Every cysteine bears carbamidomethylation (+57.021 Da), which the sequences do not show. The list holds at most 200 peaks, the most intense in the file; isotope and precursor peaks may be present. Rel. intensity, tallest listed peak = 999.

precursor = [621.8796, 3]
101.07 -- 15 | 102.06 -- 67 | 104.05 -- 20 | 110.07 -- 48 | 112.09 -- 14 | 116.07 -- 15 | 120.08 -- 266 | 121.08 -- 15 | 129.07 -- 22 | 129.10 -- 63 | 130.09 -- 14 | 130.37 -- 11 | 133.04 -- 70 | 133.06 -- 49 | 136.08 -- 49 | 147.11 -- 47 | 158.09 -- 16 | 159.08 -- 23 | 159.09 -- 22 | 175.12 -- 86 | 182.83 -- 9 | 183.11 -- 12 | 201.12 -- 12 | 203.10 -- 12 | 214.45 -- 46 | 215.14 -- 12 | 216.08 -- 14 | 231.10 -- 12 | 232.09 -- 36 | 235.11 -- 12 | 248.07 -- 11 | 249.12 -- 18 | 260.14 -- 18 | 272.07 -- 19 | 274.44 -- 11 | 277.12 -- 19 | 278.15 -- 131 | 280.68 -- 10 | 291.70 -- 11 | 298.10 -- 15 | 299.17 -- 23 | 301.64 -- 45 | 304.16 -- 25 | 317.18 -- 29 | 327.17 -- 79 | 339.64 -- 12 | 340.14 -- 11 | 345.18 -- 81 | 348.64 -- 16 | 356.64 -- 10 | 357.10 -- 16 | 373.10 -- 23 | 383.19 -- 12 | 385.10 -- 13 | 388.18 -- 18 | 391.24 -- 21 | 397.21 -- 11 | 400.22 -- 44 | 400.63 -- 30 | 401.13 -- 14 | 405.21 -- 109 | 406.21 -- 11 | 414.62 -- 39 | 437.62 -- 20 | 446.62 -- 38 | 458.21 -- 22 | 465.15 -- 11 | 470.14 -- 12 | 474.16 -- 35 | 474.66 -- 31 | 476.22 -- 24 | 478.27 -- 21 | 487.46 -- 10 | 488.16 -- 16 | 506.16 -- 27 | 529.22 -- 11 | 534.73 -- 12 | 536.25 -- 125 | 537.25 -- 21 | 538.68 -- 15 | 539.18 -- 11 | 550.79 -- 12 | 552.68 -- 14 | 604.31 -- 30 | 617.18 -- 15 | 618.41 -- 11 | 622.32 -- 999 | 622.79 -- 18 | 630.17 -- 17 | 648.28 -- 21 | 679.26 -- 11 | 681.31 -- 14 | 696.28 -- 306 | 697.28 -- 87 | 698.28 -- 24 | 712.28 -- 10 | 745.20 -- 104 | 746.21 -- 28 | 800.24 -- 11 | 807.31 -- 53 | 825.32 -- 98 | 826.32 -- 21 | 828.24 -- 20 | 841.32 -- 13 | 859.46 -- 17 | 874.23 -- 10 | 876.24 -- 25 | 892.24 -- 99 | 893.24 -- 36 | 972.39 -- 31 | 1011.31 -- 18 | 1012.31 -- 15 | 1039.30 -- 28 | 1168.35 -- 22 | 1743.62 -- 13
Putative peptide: DCCHGDM[Oxidation]FECMTER
Match probability: 99%
Competing matches: nothing close
Chemical formula: C70H106N22O28S5
Precursor error: +1.0 ppm
Matched intensity: 45%
Backbone bonds with an ion: 9 of 13
Observed mass: 1862.617 Da
Matched peaks: 175.12 y(1); 304.16 y(2); 405.21 y(3); 536.25 y(4); 696.28 y(5); 348.64 y(5)^2; 825.32 y(6); 972.39 y(7); 630.17 b(5); 745.20 b(6); 373.10 b(6)^2; 892.24 b(7); 446.62 b(7)^2; 1039.30 b(8); 1168.35 b(9); 158.09 y(1)-NH3; 388.18 y(3)-NH3; 339.64 y(5)-H2O^2; 807.31 y(6)-H2O; 828.24 b(7)-CH4SO; 437.62 b(7)-H2O^2; 248.07 a(2); 1011.31 a(8); 203.10 int(TE-CO); 231.10 int(TE); 249.12 int(FE-CO); 277.12 int(FE); 298.10 int(CH); 470.14 int(CHGD); 539.18 int(DM[Oxidation]FE); 102.06 Imm-E; 104.05 Imm-M; 110.07 Imm-H; 112.09 Imm-R-NH3; 120.08 Imm-F; 133.04 Imm-C(cam); 121.08 Imm-F iso1; 406.21 y(3) iso1; 537.25 y(4) iso1; 697.28 y(5) iso1; 698.28 y(5) iso2; 746.21 b(6) iso1; 826.32 y(6) iso1; 893.24 b(7) iso1; 1012.31 a(8) iso1

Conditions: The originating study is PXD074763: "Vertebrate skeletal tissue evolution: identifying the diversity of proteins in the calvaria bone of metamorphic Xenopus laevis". The biological material was derived from Xenopus laevis. Experimental condition: material: calvaria bone (frontoparietal); time: stage NF60 (metamorphic tadpole). Enzyme: trypsin. Note that the data were acquired on Q Exactive HF-X with HCD fragmentation.